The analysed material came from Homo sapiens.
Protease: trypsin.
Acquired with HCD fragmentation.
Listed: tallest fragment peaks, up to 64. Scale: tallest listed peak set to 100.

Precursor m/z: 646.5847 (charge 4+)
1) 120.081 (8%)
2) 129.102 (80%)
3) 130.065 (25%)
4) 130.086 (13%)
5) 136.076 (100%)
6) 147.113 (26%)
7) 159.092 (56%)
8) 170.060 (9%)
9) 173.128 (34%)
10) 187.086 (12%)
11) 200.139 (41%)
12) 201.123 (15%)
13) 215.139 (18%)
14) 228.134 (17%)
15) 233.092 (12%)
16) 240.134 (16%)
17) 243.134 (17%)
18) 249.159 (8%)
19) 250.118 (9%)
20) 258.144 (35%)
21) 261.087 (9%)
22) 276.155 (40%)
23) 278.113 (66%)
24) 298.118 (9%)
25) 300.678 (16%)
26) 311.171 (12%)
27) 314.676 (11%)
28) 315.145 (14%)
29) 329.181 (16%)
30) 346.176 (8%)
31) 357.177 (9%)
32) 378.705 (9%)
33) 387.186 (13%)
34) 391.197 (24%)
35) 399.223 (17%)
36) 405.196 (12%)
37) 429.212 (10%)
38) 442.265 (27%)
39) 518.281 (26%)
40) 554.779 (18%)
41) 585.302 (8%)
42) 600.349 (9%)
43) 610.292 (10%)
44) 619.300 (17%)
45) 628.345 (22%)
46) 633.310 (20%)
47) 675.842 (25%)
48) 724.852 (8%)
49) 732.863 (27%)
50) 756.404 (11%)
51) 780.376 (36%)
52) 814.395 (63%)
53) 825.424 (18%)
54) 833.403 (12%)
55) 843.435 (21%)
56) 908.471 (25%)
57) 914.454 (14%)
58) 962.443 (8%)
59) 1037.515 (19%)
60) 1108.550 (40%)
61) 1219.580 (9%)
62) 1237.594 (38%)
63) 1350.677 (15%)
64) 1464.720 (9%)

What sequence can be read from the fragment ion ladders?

Charge 4+ and m/z 646.5847 put the neutral mass of the precursor at 2582.310 Da.

y series from the C-terminal end, starting value H2O + H+ (19.018):
y1 147.113: +128.095 = K
y2 276.155: +129.042 = E
y3 405.196: +129.041 = possibly E
y4 518.281: +113.085 = L/I
y5 633.310: +115.029 = D
y6 780.376: +147.066 = F
y7 908.471: +128.095 = K
y8 1037.515: +129.044 = E
y9 1108.550: +71.035 = A
y10 1237.594: +129.044 = E
y11 1350.677: +113.083 = L/I
y12 1464.720: +114.043 = N
MH+ - last y ion: 1118.60 = a stretch that the mass alone does not identify

The b ladder begins at 1.007 (a proton) and is read from the N-terminus:
b2 200.139: +199.132 = perhaps A + K (order unknown)
b3 329.181: +129.042 = E
b4 442.265: +113.084 = L/I
b5 628.345: +186.080 = W
b6 756.404: +128.059 = Q
b7 843.435: +87.031 = S

The complement of y 1464.720 lies 276.17 from b 843.435: a stretch that the mass alone does not identify

That gives [199.132]ELWQS[276.17]NLEAEKFDL[129.041]EK; these steps do not settle the rest. Mass does not tell L from I, so L stands for either.

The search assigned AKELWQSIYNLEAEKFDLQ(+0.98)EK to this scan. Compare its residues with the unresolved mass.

Gap 199.132 -> AK (199.132)
Gap 276.17 -> IY (276.147)
Gap 129.041 -> Q(+0.98) (129.043)
The peptide's calculated mass is 2582.290 Da.

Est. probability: 0.90
Assigned peaks: imm. F = 120.081 | y1-H2O = 129.102 | y1-NH3 = 130.086 | imm. Y = 136.076 | y1 = 147.113 | imm. W = 159.092 | internal-SI-CO = 173.128 | b2 = 200.139 | internal-SI = 201.123 | internal-EL-CO = 215.139 | internal-NL = 228.134 | internal-EL = 243.134 | internal-YN-CO = 250.118 | y2-H2O = 258.144 | y2 = 276.155 | internal-YN = 278.113 | b3-H2O = 311.171 | b5++ = 314.676 | internal-WQ = 315.145 | b3 = 329.181 | internal-NLE = 357.177 | b6++ = 378.705 | y3-H2O = 387.186 | internal-IYN = 391.197 | y3 = 405.196 | internal-ELW = 429.212 | b4 = 442.265 | y4 = 518.281 | y9++ = 554.779 | a5 = 600.349 | y10-H2O++ = 610.292 | y10++ = 619.300 | b5 = 628.345 | y5 = 633.310 | y11++ = 675.842 | y12++ = 732.863 | b6 = 756.404 | y6 = 780.376 | y13++ = 814.395 | b7-H2O = 825.424 | b7 = 843.435 | y7 = 908.471 | y15++ = 914.454 | y8 = 1037.515 | y9 = 1108.550 | y10-H2O = 1219.580 | y10 = 1237.594 | y11 = 1350.677 | y12 = 1464.720